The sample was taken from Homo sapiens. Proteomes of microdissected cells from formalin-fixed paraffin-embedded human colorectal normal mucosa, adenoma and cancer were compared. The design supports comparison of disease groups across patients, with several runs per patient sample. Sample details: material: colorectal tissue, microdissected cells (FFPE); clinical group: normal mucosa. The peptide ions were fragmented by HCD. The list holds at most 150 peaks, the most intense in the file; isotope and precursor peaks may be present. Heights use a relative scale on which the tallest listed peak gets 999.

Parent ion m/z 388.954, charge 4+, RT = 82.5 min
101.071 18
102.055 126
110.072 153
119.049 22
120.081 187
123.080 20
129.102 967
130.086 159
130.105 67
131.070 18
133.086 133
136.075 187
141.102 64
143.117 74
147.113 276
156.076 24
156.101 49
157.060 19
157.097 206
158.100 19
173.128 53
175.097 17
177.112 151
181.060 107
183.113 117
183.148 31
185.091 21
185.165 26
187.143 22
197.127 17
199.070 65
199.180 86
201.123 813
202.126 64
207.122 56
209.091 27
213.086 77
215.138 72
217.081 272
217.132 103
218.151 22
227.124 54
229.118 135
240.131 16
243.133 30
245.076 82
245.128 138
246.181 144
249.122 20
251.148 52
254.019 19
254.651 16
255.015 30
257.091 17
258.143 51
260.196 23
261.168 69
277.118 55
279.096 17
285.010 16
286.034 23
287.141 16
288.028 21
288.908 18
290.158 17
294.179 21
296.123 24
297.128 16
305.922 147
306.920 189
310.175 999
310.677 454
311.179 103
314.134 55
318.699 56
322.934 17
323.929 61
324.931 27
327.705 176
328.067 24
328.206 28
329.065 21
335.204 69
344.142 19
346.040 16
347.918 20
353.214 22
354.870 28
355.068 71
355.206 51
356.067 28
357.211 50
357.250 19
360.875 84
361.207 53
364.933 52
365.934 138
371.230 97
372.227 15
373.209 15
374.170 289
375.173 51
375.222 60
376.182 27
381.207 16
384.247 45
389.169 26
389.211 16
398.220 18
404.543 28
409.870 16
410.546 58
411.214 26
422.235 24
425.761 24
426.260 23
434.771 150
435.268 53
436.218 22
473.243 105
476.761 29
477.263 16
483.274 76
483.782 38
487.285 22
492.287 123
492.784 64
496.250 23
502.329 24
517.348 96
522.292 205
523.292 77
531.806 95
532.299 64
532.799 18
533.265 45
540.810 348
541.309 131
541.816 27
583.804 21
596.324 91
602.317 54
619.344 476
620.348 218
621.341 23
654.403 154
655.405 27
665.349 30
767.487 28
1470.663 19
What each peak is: 102.06 is Imm-E, 110.07 is Imm-H, 129.10 is y1-18, 130.09 is y1-17, 130.11 is y1-18 iso1, 147.11 is y1, 201.12 is a2, 202.13 is a2 iso1, 229.12 is b2, 260.20 is y2, 296.12 is int PDT-18, 314.13 is int PDT, 318.70 is y5-18^2, 327.71 is y5^2, 328.21 is y5^2 iso1, 344.14 is b3, 360.88 is y9^3, 361.21 is y9^3 iso1, 384.25 is y6^2, 425.76 is y7-18^2, 426.26 is y7-18^2 iso1, 434.77 is y7^2, 483.27 is y8-18^2, 492.29 is y8^2, 492.78 is y8^2 iso1, 517.35 is y4, 531.81 is y9-18^2, 532.30 is y9-17^2, 532.80 is y9-17^2 iso1, 540.81 is y9^2, 541.31 is y9^2 iso1, 541.82 is y9^2 iso2, 596.32 is y10-18^2, 654.40 is y5, 655.41 is y5 iso1, 767.49 is y6
Putative peptide: DLDEPDTLHTRLK (confident, 99%)
Mods: none
Molecular formula: C66H109N19O24
Calculated monoisotopic mass: 1551.7893 Da
Precursor neutral mass: 1551.787 Da
Order not shown by the fragments: D1-L2, T10-R11